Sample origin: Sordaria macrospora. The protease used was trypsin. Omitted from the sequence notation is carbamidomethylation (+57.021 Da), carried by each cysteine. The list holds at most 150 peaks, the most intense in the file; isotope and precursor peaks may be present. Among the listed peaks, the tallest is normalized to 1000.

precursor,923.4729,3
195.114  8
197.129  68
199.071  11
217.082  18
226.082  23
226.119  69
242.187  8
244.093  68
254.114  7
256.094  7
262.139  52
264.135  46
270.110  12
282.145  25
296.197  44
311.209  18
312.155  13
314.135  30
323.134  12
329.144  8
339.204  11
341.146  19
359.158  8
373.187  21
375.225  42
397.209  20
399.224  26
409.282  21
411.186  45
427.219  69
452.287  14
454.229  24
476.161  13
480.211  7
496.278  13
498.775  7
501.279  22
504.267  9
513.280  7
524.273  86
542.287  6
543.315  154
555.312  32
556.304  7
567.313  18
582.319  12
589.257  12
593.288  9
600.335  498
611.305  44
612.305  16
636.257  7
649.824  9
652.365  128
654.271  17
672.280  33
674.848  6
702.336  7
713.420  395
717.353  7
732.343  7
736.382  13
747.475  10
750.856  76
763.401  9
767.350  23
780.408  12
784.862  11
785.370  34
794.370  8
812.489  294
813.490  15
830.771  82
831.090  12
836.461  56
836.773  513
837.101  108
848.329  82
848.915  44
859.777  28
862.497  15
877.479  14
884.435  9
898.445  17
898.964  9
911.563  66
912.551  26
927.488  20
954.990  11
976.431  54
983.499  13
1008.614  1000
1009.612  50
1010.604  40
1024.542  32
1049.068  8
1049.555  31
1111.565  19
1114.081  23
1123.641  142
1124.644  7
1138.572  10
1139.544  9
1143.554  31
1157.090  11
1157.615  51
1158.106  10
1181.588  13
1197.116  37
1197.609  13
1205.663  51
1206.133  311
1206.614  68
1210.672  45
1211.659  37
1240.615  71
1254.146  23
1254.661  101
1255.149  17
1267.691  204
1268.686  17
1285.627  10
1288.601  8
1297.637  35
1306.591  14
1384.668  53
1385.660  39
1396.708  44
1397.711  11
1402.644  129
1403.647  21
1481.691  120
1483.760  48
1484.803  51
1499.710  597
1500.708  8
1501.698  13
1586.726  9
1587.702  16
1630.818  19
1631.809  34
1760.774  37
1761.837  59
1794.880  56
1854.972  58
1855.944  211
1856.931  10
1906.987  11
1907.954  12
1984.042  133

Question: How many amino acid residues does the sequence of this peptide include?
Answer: Residues: 27.

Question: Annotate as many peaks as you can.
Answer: 262.14 (y2 +DK), 375.23 (y3 +L), 543.32 (y5 +PA), 600.34 (y6 +G), 713.42 (y7 +L), 812.49 (y8 +V), 911.56 (y9 +V), 1008.61 (y10 +P), 1123.64 (y11 +D), 1210.67 (y12 +S), 1267.69 (y13 +G), 1483.76 (y15 +SE), 1630.82 (y16 +F), 1855.94 (y18 +PQ), 1984.04 (y19 +K), 1049.07 (y20++ +I), 1157.09 (y22++ +SE), 359.16 (b4), 672.28 (b7 +PSE), 785.37 (b8 +I), 1138.57 (b11 +KPQ), 1285.63 (b12 +F), 1501.70 (b14 +SE), 1760.77 (b17 +GSD), 1254.15 (b25++), 582.32 (y6-H2O), 1197.12 (y23-NH3++), 244.09 (b3-H2O), 341.15 (b4-H2O), 654.27 (b7-H2O), 767.35 (b8-H2O), 195.11 (int. PP), 197.13 (int. PV), 199.07 (int. SE-H2O), 217.08 (int. SE), 226.12 (int. PQ), 242.19 (int. IK), 264.14 (int. SPP-H2O), 282.15 (int. SPP), 296.20 (int. PVV), 312.16 (int. DPV), 314.14 (int. PSE), 339.20 (int. LGPA), 373.19 (int. PQF), 397.21 (int. PALD), 409.28 (int. PVVL), 411.19 (int. PPSE), 427.22 (int. PSEI), 524.27 (int. PPSEI), 555.31 (int. PSEIK), 652.37 (int. PPSEIK), 813.49 (y8 M+1), 1009.61 (y10 M+1), 1124.64 (y11 M+1), 1197.61 (y23-NH3++ M+1), 1268.69 (y13 M+1), 1631.81 (y16 M+1)

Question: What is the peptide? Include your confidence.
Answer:
1) SSSPPSEIKPQFSEGSDPVVLGPALDK	secure, 99%

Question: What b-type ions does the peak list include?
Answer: b4, b7, b8, b11, b12, b14, b17 and b25.

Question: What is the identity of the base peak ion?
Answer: m/z 1008.614 = y10; the last 10 residues (PVVLGPALDK), charge 1+.

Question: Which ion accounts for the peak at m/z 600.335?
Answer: The ion y6 gives the peak at m/z 600.335; it corresponds to the last 6 residues (GPALDK), charge 1+.